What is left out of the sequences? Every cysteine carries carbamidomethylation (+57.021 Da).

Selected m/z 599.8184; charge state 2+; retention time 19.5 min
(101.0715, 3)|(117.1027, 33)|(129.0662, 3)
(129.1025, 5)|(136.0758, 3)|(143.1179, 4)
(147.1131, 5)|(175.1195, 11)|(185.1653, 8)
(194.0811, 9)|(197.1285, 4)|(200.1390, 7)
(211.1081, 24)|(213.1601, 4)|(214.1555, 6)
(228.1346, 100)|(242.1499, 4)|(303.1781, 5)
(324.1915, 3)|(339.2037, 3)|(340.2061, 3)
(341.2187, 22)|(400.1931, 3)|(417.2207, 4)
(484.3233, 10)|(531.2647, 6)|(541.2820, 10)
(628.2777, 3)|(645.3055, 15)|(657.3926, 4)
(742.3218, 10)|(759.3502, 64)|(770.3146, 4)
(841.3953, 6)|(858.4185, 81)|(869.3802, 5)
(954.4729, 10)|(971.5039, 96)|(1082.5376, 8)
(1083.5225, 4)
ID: VQIVNNNNGAR
Conf.: confident
PTMs: none
Monoisotopic mass: 1197.6214 Da
Precursor error: +0.7 ppm
Intensity explained: 82%
Backbone bonds with an ion: 8 of 10
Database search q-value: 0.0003
From protein: Aspartate 1-decarboxylase (panD, A0A9Q3LD18)
Measured neutral mass: 1197.622 Da
Stretches of unproven order: V1-Q2, G9-A10
What each peak is: y1 at 175.1195, y3 at 303.1781, y4 at 417.2207, y5 at 531.2647, y6 at 645.3055, y7 at 759.3502, y8 at 858.4185, y9 at 971.5039, b2 at 228.1346, b3 at 341.2187, y4-NH3 at 400.1931, y6-NH3 at 628.2777, y7-NH3 at 742.3218, y8-NH3 at 841.3953, y9-NH3 at 954.4729, y10-NH3 at 1082.5376, b2-NH3 at 211.1081, b3-NH3 at 324.1915, a2 at 200.1390, int GA at 129.0662, int IV-CO at 185.1653, int IV at 213.1601, int QI-CO at 214.1555, int QI at 242.1499, imm(Q) at 101.0715

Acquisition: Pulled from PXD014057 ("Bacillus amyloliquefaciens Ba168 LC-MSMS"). Taxon: Bacillus amyloliquefaciens. Shotgun proteomic profiling of the secreted proteins of the biocontrol strain Bacillus amyloliquefaciens Ba168 to identify antimicrobial proteins active against apple blue mold (Penicillium expansum). A single culture supernatant protein sample was analysed; no comparative groups. The sample: strain: Ba168 (CGMCC 6462); material: culture supernatant proteins; medium: inorganic nitrogen medium (glucose, ammonium sulfate); time: 72 h; extract: ammonium sulfate precipitate, tryptic digest. Cleaved with trypsin. The spectra were recorded on Q Exactive.